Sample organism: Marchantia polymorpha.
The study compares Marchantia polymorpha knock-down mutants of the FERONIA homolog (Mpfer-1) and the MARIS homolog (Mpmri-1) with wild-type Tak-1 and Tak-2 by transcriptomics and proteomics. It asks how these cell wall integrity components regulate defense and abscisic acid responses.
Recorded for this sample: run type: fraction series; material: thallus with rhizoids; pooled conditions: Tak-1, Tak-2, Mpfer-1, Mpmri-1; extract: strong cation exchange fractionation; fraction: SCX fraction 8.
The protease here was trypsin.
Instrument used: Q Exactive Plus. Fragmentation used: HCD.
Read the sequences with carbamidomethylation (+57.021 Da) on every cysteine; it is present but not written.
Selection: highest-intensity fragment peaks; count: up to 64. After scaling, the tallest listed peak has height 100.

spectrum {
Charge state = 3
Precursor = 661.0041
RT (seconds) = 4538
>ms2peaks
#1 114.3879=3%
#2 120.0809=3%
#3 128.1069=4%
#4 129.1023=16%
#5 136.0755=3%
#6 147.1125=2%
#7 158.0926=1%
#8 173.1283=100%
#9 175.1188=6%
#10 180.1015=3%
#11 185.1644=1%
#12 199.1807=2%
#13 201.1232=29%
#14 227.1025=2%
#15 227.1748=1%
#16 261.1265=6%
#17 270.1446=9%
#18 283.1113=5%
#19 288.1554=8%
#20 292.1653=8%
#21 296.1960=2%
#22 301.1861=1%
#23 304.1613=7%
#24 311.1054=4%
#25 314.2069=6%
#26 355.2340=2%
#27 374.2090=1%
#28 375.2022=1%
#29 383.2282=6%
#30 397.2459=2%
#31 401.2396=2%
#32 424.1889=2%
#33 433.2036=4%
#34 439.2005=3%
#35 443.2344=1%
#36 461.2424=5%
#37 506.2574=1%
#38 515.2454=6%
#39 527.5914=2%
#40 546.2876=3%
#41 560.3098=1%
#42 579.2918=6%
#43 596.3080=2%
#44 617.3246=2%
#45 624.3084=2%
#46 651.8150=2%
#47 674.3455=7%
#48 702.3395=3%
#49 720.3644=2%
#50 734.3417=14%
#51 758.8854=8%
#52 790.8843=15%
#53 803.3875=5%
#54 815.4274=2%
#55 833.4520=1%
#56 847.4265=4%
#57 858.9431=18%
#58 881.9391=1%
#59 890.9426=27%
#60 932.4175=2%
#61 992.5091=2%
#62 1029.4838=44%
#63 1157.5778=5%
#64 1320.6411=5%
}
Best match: SISLLM[+15.9949]YKPEEGAIEER
Confidence in the match: 0.99
Mods: oxidation on M6 | Formula: C86H141N21O30S | Theoretical neutral mass: 1979.9874 Da | Precursor mass error: +1.6 ppm | Backbone bonds with an ion: 14 of 16 | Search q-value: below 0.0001 | Precursor neutral mass: 1979.990 Da
Assigned peaks:
175.1188	y1
304.1613	y2
433.2036	y3
546.2876	y4
617.3246	y5
674.3455	y6
803.3875	y7
1029.4838	y9
515.2454	y9 2+
1157.5778	y10
579.2918	y10 2+
1320.6411	y11
734.3417	y12 2+
790.8843	y13 2+
847.4265	y14 2+
890.9426	y15 2+
201.1232	b2
288.1554	b3
401.2396	b4
158.0926	y1-NH3
651.8150	y11-H2O 2+
702.3395	y12-CH4SO 2+
758.8854	y13-CH4SO 2+
815.4274	y14-CH4SO 2+
858.9431	y15-CH4SO 2+
881.9391	y15-H2O 2+
270.1446	b3-H2O
383.2282	b4-H2O
173.1283	a2
199.1807	LL-CO internal
227.1025	PE internal
227.1748	LL internal
261.1265	LM[+15.9949] internal
283.1113	M[+15.9949]Y-CO internal
292.1653	YK internal
296.1960	ISL-H2O internal
311.1054	M[+15.9949]Y internal
314.2069	ISL internal
374.2090	LLM[+15.9949] internal
424.1889	LM[+15.9949]Y internal
439.2005	M[+15.9949]YK internal
461.2424	SLLM[+15.9949] internal
136.0755	imm. Y